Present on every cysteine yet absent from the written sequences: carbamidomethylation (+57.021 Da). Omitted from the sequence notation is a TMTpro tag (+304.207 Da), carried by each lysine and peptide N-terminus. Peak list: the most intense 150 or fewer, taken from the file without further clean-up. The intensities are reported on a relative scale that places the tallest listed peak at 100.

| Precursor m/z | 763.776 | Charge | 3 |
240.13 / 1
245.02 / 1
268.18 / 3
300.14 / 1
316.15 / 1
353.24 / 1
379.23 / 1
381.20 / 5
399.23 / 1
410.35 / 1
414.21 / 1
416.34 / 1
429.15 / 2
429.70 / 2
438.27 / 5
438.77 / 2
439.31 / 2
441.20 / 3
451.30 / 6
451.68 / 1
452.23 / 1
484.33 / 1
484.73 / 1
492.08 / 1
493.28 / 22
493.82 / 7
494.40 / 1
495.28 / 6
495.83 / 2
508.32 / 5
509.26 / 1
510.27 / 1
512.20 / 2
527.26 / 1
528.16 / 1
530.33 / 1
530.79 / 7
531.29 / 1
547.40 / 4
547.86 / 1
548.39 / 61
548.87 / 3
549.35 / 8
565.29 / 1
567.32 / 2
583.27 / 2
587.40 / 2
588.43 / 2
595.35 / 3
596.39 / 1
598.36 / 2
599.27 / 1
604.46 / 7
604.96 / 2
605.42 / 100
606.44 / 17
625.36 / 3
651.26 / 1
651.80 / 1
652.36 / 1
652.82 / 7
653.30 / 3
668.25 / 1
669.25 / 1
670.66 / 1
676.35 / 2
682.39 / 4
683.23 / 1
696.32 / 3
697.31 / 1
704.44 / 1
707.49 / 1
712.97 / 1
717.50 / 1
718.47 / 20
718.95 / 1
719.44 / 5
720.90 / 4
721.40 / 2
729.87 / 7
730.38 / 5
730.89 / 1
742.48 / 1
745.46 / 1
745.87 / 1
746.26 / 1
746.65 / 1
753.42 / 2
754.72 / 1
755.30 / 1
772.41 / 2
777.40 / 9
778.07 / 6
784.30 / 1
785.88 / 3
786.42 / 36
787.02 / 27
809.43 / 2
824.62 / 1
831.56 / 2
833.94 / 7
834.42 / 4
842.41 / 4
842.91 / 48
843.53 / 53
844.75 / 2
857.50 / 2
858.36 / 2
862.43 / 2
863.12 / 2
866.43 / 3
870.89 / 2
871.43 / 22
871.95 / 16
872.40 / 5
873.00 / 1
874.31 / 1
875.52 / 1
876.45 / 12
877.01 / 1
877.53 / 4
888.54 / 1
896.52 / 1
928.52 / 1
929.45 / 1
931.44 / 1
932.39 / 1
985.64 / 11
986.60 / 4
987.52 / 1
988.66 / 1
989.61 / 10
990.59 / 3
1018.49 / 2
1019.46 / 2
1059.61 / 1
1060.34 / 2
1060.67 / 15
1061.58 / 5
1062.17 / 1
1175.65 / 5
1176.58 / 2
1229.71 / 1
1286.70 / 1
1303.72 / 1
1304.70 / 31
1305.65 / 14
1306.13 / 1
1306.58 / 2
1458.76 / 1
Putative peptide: ELETVLADEPGLLGPK
Estimated confidence: high
Modified residues: only the fixed ones
Theoretical neutral mass: 2288.3125 Da
Bond coverage: 12 of 15
Species: Homo sapiens
Residues the ladder does not order: E1-L2, E3-T4, P10-G11
Annotation: 451.30 -> y1 | 548.39 -> y2 | 605.42 -> y3 | 718.47 -> y4 | 985.64 -> y7 | 493.28 -> y7²⁺ | 547.40 -> b2 | 777.40 -> b4 | 876.45 -> b5 | 989.61 -> b6 | 1060.67 -> b7 | 1175.65 -> b8 | 1304.70 -> b9 | 652.82 -> b9²⁺ | 729.87 -> b11²⁺ | 786.42 -> b12²⁺ | 842.91 -> b13²⁺ | 871.43 -> b14²⁺ | 548.87 -> y8-H2O²⁺ | 720.90 -> b11-H2O²⁺ | 833.94 -> b13-H2O²⁺ | 606.44 -> y3 iso1 | 986.60 -> y7 iso1 | 990.59 -> b6 iso1 | 1061.58 -> b7 iso1 | 1176.58 -> b8 iso1 | 1305.65 -> b9 iso1

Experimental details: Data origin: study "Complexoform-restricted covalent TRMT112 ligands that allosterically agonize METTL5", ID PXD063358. Species: Homo sapiens. Ramos cells treated with competitors (50 µM, 3 h) then alkyne probes (10 µM, 1 h); lysate click-conjugated to biotin-azide, streptavidin-enriched, on-bead trypsin digest, TMT labelled, fractionated; C18 nanoLC, Orbitrap MS3-based TMT quantification. Conditions of this sample: strain: Ramos; material: cells; extract: streptavidin enrichment of probe-labelled proteins (protein-directed ABPP); method: TMT multiplex, MS3, Orbitrap; multiplexed conditions: DMSO or competitors FWG-1A, FWG-1B, FWG-2A, FWG-2B (50 µM, 3 h) followed by alkyne probes FWG-3A, FWG-3B, FWG-4A, FWG-4B (10 µM, 1 h); fraction: 06. The proteins underwent trypsin digestion. Fragmentation used: CID. Fragments were measured at unit resolution, so match them within 0.5 m/z.